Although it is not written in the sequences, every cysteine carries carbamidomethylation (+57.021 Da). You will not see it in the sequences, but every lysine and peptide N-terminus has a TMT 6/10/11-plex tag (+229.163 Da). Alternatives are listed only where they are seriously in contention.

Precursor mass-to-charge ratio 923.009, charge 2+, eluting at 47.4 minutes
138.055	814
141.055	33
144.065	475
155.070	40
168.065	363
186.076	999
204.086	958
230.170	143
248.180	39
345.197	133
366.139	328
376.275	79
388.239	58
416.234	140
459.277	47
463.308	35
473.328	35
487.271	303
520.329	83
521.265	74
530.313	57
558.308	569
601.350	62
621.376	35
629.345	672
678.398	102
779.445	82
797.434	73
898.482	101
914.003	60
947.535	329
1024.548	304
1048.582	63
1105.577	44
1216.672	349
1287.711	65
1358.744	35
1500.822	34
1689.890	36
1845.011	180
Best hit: DAAAAPATPATGTGSK (confidence 99%)
Formula: C73[13C]8H135N19[15N]2O27 | Calculated mass: 1844.0045 Da | Matched intensity: 46% | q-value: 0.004 | Source protein: Olfactomedin-like protein 2A (OLFML2A, Q68BL7) | Protein's organism: Homo sapiens | Precursor neutral mass: 1844.003 Da
Annotated peaks: b(5) 629.345, b(4) 558.308, y(11) 1216.672, y(8) 947.535, b(3) 487.271, p 1845.011, cleaved tag 230.170, b(2) 416.234, b(1) 345.197, y(5) 678.398, b(8) 898.482, y(3) 520.329, y(6) 779.445, y(1) 376.275, b(7) 797.434, y(12) 1287.711, y(9) 1048.582, a(5) 601.350, p-H2O²⁺ 914.003, a(2) 388.239, a(4) 530.313, a(3) 459.277, y(2) 463.308, y(13) 1358.744, y(4) 621.376, y(15) 1500.822

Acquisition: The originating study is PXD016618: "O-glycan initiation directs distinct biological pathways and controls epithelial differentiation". The sample derives from Homo sapiens. Experimental condition: run type: fraction series; strain: HaCaT; material: keratinocyte cell line; extract: Jacalin lectin enriched desialylated O-glycopeptides; method: TMT10plex, Orbitrap Fusion, HCD/ETD; mixed conditions: wild type, GALNT1 knockout, GALNT2 knockout, GALNT3 knockout (three clones each); fraction: high pH fraction 3. Peptides were produced with trypsin as the protease.